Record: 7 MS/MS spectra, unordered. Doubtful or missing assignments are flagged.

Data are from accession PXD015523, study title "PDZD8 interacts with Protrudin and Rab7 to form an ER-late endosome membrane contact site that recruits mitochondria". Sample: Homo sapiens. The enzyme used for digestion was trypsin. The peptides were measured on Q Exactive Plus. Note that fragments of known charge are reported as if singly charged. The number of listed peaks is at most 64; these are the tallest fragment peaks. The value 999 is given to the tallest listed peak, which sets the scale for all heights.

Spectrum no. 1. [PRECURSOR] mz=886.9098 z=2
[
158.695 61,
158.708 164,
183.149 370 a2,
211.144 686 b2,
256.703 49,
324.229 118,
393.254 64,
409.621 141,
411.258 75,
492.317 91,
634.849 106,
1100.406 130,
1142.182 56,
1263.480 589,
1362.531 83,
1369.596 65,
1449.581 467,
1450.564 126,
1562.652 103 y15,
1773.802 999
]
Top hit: IPGSHGC[Carbamidomethyl]IMADEMGLGK (confidence 0.60)

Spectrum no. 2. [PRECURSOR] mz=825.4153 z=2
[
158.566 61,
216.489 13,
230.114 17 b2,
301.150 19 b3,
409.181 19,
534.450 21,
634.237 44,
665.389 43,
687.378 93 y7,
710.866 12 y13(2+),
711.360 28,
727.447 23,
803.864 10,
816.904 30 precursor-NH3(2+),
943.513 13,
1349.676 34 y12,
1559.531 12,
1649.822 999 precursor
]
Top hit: TQAYQDQKPGTSGLR (confidence 0.90)

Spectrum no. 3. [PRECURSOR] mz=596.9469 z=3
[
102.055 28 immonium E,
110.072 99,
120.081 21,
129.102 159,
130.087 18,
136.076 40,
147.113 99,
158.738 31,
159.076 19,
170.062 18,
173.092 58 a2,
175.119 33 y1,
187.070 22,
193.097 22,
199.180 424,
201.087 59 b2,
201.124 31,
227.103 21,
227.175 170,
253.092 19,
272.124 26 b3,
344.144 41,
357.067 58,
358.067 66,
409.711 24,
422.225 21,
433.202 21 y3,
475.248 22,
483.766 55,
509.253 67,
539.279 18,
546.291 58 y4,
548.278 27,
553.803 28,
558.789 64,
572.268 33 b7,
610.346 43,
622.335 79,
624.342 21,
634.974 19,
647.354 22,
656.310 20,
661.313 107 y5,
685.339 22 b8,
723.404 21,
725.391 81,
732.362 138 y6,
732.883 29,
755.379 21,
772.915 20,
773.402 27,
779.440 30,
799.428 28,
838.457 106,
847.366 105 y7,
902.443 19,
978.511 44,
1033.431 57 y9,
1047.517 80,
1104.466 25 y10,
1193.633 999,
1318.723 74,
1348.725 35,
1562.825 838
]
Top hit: AEAAASALADADADLEER (confidence 0.90)

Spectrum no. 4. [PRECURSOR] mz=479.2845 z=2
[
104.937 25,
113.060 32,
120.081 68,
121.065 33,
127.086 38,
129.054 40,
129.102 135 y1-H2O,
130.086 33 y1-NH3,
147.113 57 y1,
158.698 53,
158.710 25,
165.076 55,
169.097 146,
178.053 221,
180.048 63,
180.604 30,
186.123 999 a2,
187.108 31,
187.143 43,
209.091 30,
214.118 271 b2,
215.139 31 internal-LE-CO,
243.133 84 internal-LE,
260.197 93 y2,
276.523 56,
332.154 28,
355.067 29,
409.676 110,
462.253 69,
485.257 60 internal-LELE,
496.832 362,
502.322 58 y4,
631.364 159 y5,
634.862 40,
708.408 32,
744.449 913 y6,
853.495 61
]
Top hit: NVLELEIK (confidence 0.99)

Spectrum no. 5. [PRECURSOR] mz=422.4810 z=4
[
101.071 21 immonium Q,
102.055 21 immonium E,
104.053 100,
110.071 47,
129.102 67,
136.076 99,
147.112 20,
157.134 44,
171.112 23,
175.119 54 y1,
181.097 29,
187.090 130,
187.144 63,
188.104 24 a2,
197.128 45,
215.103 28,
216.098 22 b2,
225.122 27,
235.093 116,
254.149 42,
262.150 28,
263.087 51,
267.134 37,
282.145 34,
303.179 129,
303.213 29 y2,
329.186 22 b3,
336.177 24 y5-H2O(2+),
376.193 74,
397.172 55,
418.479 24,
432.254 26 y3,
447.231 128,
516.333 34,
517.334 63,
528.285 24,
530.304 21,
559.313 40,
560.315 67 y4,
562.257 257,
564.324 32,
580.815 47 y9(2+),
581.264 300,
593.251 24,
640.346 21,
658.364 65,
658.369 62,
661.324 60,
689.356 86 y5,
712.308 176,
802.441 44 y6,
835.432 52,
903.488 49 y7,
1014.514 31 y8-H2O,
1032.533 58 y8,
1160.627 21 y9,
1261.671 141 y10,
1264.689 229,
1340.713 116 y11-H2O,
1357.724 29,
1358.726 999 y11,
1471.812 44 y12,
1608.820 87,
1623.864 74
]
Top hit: NTLPTKETIEQEKR (confidence 0.99)

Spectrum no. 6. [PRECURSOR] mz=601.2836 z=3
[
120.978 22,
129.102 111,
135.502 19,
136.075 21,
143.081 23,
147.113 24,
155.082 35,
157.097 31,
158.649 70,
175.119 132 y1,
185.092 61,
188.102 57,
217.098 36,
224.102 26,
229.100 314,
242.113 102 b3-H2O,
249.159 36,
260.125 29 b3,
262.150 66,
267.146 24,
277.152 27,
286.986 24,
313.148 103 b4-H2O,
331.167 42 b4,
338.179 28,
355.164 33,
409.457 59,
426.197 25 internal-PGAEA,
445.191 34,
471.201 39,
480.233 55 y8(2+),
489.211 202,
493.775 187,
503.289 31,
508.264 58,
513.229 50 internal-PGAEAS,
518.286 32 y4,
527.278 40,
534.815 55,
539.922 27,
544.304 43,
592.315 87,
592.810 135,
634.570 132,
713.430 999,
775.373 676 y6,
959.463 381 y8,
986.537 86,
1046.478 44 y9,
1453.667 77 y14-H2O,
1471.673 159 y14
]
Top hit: ASTAPGAEASPSPC[Carbamidomethyl]ITER (confidence 0.90)

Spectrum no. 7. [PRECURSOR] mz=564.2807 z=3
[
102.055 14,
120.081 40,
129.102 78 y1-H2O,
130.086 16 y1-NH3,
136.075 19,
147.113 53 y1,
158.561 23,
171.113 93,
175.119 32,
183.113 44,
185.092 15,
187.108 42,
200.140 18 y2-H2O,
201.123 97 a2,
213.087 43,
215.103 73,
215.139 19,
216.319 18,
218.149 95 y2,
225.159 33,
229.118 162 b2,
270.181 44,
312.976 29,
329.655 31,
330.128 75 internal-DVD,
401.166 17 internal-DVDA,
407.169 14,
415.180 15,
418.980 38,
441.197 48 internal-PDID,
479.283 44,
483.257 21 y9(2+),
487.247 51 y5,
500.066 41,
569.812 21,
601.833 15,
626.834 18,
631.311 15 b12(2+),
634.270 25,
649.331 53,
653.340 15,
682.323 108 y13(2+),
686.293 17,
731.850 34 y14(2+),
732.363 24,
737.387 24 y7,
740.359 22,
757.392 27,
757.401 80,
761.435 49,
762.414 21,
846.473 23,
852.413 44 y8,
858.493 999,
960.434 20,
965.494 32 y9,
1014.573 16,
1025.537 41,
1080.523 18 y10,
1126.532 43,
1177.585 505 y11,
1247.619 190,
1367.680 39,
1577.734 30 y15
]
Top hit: IDVDAPDIDIHGPDAK (confidence 0.99)